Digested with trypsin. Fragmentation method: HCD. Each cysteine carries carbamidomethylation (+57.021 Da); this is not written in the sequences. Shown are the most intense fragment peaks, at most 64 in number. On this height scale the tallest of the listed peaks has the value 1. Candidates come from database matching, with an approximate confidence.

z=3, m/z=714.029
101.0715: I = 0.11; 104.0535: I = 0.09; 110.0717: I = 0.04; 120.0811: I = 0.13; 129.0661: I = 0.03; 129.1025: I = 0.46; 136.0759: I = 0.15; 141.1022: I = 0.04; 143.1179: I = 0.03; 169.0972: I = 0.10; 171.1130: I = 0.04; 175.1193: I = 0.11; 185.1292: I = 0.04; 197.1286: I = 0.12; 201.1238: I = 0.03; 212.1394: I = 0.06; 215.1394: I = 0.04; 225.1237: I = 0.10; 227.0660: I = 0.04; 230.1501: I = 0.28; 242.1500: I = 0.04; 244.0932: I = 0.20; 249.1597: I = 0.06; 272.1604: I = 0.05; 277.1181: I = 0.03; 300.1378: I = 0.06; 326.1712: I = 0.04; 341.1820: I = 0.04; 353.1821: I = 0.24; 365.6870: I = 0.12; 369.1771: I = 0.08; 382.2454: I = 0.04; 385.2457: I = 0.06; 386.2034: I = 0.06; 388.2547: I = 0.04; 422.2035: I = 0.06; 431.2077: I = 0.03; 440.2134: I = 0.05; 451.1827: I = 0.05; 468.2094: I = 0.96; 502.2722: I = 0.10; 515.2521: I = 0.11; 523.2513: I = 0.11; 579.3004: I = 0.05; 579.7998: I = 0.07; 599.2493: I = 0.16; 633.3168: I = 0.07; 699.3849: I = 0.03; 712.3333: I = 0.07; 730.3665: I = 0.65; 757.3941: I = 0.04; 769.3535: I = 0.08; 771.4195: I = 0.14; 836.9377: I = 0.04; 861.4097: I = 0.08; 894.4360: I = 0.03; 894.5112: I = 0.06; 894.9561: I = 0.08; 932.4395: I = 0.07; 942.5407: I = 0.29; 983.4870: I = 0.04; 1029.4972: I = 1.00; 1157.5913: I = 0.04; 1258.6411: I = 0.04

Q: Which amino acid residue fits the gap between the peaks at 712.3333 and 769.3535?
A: The gap amounts to 57.0202; the matching residue is glycine (G) at residue mass 57.0215.

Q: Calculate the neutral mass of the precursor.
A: It comes to 2139.065 Da, via (m/z − 1.00728) × 3.

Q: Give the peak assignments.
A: [(101.0715, "Imm-Q"), (104.0535, "Imm-M"), (141.1022, "int. PA-CO"), (143.1179, "int. LG-CO"), (169.0972, "int. PA"), (171.1130, "int. LG"), (175.1193, "y1"), (197.1286, "a2"), (212.1394, "int. TK-H2O"), (215.1394, "int. LT"), (225.1237, "b2"), (230.1501, "int. TK"), (242.1500, "int. IQ"), (244.0932, "int. QD"), (272.1604, "int. GLT"), (300.1378, "int. PAM"), (353.1821, "b3"), (365.6870, "y6^2"), (385.2457, "int. LGLT"), (431.2077, "y7^2"), (440.2134, "a4"), (451.1827, "b4-NH3"), (468.2094, "b4"), (502.2722, "y4"), (515.2521, "y9^2"), (579.3004, "y10^2"), (579.7998, "y10^2 iso1"), (599.2493, "b5"), (633.3168, "y5"), (712.3333, "b6"), (730.3665, "y6"), (769.3535, "b7"), (771.4195, "y14^2"), (836.9377, "y15^2"), (861.4097, "y7"), (932.4395, "y8"), (983.4870, "b9"), (1029.4972, "y9"), (1157.5913, "y10"), (1258.6411, "y11")]

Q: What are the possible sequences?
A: [Gln->pyro-Glu]-QIQDMLGLTKPAMPMQQAR 99%

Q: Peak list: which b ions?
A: b2, b3, b4, b5, b6, b7 and b9.

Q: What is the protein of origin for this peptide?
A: Protein transport protein Sec23B (SEC23B, Q15437), residues 199 to 217.

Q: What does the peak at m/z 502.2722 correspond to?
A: Peak at m/z 502.2722, assigned y4: the last 4 residues (QQAR), charge 1+.